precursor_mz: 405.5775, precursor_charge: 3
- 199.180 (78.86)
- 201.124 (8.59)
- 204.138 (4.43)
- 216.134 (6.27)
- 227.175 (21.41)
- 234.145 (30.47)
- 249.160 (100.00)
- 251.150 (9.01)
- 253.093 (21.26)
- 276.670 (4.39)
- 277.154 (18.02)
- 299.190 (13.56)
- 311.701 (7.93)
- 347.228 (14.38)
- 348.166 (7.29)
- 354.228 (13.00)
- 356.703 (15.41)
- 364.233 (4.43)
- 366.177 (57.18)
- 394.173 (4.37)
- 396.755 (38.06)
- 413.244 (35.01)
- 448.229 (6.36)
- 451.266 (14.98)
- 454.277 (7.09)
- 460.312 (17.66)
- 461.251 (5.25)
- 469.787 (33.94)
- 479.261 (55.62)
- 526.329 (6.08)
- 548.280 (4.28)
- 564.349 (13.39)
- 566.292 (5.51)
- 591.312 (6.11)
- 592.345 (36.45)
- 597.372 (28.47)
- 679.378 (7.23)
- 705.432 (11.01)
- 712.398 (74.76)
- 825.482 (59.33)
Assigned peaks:
| m/z | ion |
|---|---|
| 234.145 | y2 |
| 347.228 | y3 |
| 460.312 | y4 |
| 597.372 | y5 |
| 299.190 | y5++ |
| 712.398 | y6 |
| 356.703 | y6++ |
| 825.482 | y7 |
| 413.244 | y7++ |
| 469.787 | y8++ |
| 526.329 | y9++ |
| 277.154 | b2 |
| 216.134 | y2-H2O |
| 249.160 | a2 |
| 199.180 | int. LI-CO |
| 201.124 | int. IS |
| 227.175 | int. LI |
| 251.150 | int. HL |
| 253.093 | int. DH |
| 364.233 | int. HLI |
| 366.177 | int. IDH |
| 451.266 | int. HLIS |
| 479.261 | int. IIDH |
Putative IDs:
1) YLIIDHLISK, probability 99%
Molecular formula: C58H95N13O15
Precursor error: +3.0 ppm
Share of listed intensity explained: 80%
Cleavages seen: 8 of 9
Protein: HEAT repeat-containing protein 1 (HEATR1, Q9H583)
Species: Homo sapiens
Observed mass: 1213.711 Da
Residues the ladder does not order: S9-K10

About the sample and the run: This sample is of Homo sapiens origin. Recorded for this sample: material: cell lysate tryptic digest; method: 1D RP UHPLC-MS/MS, 240 min gradient. Fragmentation was carried out by HCD.